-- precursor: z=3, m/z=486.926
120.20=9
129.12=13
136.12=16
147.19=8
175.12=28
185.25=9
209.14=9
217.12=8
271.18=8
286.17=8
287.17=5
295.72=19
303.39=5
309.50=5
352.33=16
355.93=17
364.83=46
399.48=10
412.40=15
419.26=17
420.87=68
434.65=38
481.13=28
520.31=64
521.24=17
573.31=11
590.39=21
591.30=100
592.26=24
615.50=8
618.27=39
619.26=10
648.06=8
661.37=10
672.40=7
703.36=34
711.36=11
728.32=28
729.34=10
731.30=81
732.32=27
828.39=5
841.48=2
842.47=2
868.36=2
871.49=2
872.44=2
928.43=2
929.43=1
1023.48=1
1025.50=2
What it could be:
- FDRQALHATMLR	0.99
Mods: none | Elemental formula: C63H103N21O17S | Monoisotopic mass: 1457.7562 Da | Intensity explained: 67% | Neutral mass: 1457.756 Da | Residues whose order the peaks leave open: F1-A5, M10-L11
Ion assignments: 175.12: y1, 271.18: y2-17, 309.50: b5^2+, 355.93: y6-18^2+, 364.83: y6^2+, 412.40: y7-18^2+, 419.26: y3, 434.65: b7^2+, 481.13: p-18^3+, 520.31: y4, 521.24: y4 isotope, 573.31: y5-18, 591.30: y5, 592.26: y5 isotope, 618.27: b5, 619.26: b5 isotope, 711.36: y6-17, 728.32: y6, 729.34: y6 isotope, 731.30: b6, 732.32: b6 isotope, 841.48: y7, 868.36: b7

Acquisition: Proteolysis was carried out with trypsin. Tandem mass spectra were obtained on Orbitrap Fusion by means of HCD fragmentation. Fragment masses are of low resolution, good to about 0.5 m/z.